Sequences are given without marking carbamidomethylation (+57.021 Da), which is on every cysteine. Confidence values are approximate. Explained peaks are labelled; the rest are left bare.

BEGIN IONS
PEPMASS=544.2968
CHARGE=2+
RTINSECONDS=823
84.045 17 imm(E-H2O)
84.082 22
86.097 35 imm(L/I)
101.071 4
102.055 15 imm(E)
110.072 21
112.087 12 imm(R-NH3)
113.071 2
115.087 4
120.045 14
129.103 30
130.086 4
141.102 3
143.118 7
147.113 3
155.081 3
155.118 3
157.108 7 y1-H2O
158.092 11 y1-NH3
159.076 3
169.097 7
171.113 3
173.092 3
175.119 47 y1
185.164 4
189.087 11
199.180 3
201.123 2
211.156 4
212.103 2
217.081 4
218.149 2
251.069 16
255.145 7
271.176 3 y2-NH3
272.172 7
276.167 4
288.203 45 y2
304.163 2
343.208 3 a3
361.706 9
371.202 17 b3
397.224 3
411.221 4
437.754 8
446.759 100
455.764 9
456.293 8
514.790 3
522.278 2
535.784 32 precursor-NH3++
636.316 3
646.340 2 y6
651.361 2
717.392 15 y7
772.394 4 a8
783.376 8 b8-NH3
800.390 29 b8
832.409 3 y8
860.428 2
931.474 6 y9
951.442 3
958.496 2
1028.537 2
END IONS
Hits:
- RVDAAGTELR	0.99
Calculated mass: 1086.5782 Da
Explained intensity: 46%
Bonds covered: 6 of 9
Order not fixed by the main ion series: A5-E8

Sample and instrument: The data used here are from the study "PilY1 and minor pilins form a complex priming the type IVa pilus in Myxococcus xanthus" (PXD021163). Species: Myxococcus xanthus DK 1622. Sample conditions: strain: DK1622 derivative. Digestion: trypsin. Instrument = Q Exactive.